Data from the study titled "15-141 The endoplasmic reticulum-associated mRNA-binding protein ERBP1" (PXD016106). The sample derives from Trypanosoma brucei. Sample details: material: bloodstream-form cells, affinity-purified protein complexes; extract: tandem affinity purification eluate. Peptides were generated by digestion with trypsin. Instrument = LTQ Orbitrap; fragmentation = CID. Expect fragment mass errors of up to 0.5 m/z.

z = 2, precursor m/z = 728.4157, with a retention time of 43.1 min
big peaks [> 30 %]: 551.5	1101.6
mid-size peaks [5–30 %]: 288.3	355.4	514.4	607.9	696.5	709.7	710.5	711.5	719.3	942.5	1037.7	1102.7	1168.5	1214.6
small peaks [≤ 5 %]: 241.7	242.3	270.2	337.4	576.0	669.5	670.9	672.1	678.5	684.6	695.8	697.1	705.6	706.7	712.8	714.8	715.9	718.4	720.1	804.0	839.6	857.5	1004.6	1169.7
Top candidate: LKIPM(+15.99)ETLPEIR - very high
Molecular formula: C65H114N16O19S
Theoretical neutral mass: 1454.8167 Da
Explained intensity: 75%
Backbone bonds with an ion: 7 of 11
From protein: Glycerol kinase, glycosomal (GK, Q9NJP9)
Taxon: Trypanosoma brucei
Order taken from the database: E6-L8, P9-E10, I11-R12
Ion assignments: y2 at 288.3, y4 at 514.4, y7 at 857.5, y8 at 1004.6, y9 at 1101.6, y9^2 at 551.5, y10 at 1214.6, y10^2 at 607.9, y11^2 at 672.1, b2 at 242.3, b3 at 355.4, b8 at 942.5, b10 at 1168.5, y2-18 at 270.2, y7-18 at 839.6, b3-18 at 337.4, b6-18 or y6-18 at 710.5, parent-18^2 at 719.3, y9+i at 1102.7, b10+i at 1169.7